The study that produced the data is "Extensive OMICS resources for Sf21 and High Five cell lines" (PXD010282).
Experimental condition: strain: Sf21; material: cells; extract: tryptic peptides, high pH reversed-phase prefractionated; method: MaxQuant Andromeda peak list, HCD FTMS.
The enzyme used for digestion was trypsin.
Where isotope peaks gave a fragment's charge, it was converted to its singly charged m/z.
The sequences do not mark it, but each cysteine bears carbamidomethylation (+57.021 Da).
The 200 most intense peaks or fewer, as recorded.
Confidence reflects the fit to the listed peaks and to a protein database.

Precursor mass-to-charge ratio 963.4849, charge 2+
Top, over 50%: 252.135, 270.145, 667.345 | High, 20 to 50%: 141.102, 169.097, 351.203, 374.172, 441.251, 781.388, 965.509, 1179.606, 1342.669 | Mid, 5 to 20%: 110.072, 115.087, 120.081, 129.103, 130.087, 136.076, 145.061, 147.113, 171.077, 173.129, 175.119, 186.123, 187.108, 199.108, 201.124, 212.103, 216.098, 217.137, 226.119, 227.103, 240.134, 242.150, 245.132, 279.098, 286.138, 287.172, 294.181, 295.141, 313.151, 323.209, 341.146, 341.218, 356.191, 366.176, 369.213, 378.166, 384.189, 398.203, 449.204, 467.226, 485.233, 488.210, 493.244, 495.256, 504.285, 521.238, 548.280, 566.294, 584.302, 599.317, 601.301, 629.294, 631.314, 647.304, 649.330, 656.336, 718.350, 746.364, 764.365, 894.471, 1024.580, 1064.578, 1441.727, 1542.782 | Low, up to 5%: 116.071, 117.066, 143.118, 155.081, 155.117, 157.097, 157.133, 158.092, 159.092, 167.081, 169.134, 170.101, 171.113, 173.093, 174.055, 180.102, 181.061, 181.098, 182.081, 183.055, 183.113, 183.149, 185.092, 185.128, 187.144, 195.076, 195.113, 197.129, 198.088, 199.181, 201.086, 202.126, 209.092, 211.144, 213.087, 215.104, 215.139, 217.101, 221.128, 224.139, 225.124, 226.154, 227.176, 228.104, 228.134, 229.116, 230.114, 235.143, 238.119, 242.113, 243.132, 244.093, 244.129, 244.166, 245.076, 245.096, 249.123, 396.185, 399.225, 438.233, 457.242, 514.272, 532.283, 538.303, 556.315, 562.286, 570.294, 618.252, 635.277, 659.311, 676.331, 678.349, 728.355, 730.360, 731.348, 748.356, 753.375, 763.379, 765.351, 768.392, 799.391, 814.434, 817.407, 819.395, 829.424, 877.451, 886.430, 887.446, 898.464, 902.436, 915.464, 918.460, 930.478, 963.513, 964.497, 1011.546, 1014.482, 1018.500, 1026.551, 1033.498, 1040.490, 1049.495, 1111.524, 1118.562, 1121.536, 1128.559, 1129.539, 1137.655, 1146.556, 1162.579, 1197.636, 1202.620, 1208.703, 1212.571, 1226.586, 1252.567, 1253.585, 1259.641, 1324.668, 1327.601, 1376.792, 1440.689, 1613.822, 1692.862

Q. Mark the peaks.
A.
- 147.113: y1
- 294.181: y2
- 441.251: y3
- 570.294: y4
- 667.345: y5
- 781.388: y6
- 894.471: y7
- 965.509: y8
- 1064.578: y9
- 1179.606: y10
- 1342.669: y11
- 1441.727: y12
- 1542.782: y13
- 1613.822: y14
- 145.061: b2
- 216.098: b3
- 313.151: b4
- 384.189: b5
- 485.233: b6
- 584.302: b7
- 129.103: y1-H2O
- 130.087: y1-NH3
- 649.330: y5-H2O
- 763.379: y6-H2O
- 764.365: y6-NH3
- 877.451: y7-NH3
- 1162.579: y10-NH3
- 1324.668: y11-H2O
- 1692.862: y15-H2O
- 198.088: b3-H2O
- 295.141: b4-H2O
- 366.176: b5-H2O
- 467.226: b6-H2O
- 566.294: b7-H2O
- 1014.482: b11-H2O
- 117.066: a2
- 356.191: a5
- 457.242: a6
- 141.102: internal-AP-CO
- 143.118: internal-VA-CO
- 155.081: internal-AT-H2O
- 157.133: internal-AI-CO
- 169.097: internal-AP
- 171.113: internal-VA
- 173.093: internal-AT
- 173.129: internal-TV-CO
- 183.113: internal-TV-H2O
- 185.128: internal-AI
- 187.108: internal-DV-CO
- 199.108: internal-PE-CO
- 201.124: internal-TV
- 209.092: internal-PE-H2O
- 212.103: internal-NP
- 215.104: internal-DV
- 226.119: internal-GAP
- 227.103: internal-PE
- 228.134: internal-IN
- 240.134: internal-APA
- 252.135: internal-PAT-H2O
- 270.145: internal-PAT
- 279.098: internal-YD
- 286.138: internal-DVA
- 341.146: internal-NPE
- 369.213: internal-PATV
- 374.172: internal-PEF
- 378.166: internal-VYD
- 399.225: internal-DVAI
- 449.204: internal-YDVA
- 521.238: internal-PEFF
- 647.304: internal-PATVYD
- 120.081: F immonium
- 136.076: Y immonium
- 170.101: internal-AP+i
- 202.126: internal-TV+i
- 217.101: b3+i
- 228.104: internal-PE+i

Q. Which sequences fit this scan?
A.
- SGAPATVYDVAINPEFFK [99%]